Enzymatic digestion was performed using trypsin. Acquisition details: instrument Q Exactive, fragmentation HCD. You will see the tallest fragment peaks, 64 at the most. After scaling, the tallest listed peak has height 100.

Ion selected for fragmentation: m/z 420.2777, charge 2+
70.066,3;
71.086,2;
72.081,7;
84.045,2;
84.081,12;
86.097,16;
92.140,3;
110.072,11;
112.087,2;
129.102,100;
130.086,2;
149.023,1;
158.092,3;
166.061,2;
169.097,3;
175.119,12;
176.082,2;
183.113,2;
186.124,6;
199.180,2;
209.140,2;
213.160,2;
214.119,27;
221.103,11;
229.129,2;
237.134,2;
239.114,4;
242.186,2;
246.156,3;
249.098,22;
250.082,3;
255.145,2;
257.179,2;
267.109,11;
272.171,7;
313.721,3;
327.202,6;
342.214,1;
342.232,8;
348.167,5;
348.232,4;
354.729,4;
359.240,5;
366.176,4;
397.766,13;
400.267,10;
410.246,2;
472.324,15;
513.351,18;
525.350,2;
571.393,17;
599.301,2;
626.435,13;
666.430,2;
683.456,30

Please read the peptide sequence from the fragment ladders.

With a charge of 2+, the precursor at m/z 420.2777 amounts to 838.541 Da as a neutral molecule.

Here is the y series, read from the C-terminus and starting from water plus a proton (19.018):
y1 175.119: +156.101 = R
y2 272.171: +97.052 = P
y3 400.267: +128.096 = K
y4 513.351: +113.084 = L/I
y5 626.435: +113.084 = L/I
y6 683.456: +57.021 = G
Delta mass, final y ion to intact peptide (MH+): 156.09 = V with the terminal +57.02

b fragments, read from the N-terminus, starting with one proton (1.007):
b2 214.119: +213.112 = a mass that would fit G + R, or N + V
b3 327.202: +113.083 = L/I

The matching sequence is [+57.0215]-VGLIKPR, which has a calculated mass of 838.539 Da. The mass differences alone cannot distinguish L from I.

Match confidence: high, 85%
Matched peaks: 129.102 a1, 683.456 y6, 214.119 b2, 513.351 y4, 86.097 imm(L/I), 626.435 y5, 175.119 y1, 84.081 imm(K-17), 400.267 y3, 342.232 y6^2, 72.081 imm(V), 272.171 y2, 186.124 a2, 327.202 b3, 158.092 y1-17, 313.721 y5^2, 70.066 imm(P), 112.087 imm(R-17), 257.179 y4^2, 255.145 y2-17, 666.430 y6-17, 242.186 IK internal